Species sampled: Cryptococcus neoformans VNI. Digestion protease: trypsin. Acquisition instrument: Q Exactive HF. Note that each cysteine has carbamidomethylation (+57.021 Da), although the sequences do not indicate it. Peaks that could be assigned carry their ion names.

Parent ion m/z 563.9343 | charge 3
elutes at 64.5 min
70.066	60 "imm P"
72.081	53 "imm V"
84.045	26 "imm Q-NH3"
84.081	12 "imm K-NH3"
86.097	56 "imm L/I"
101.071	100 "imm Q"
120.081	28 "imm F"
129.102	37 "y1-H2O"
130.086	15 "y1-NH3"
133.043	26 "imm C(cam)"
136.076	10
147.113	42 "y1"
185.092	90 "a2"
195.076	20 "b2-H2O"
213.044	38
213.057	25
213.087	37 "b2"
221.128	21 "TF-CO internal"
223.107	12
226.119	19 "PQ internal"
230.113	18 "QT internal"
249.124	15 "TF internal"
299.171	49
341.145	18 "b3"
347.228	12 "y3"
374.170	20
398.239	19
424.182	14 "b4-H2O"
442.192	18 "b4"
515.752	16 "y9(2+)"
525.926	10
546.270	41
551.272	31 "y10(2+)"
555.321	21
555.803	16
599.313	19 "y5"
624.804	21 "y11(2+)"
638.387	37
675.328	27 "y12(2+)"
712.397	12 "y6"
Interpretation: DPQTFASACLDHTVK - 0.99
Elemental formula: C72H112N20O25S | Explained intensity: 74% | Backbone bonds with an ion: 9 of 14 | Organism: Cryptococcus neoformans | Observed mass: 1688.781 Da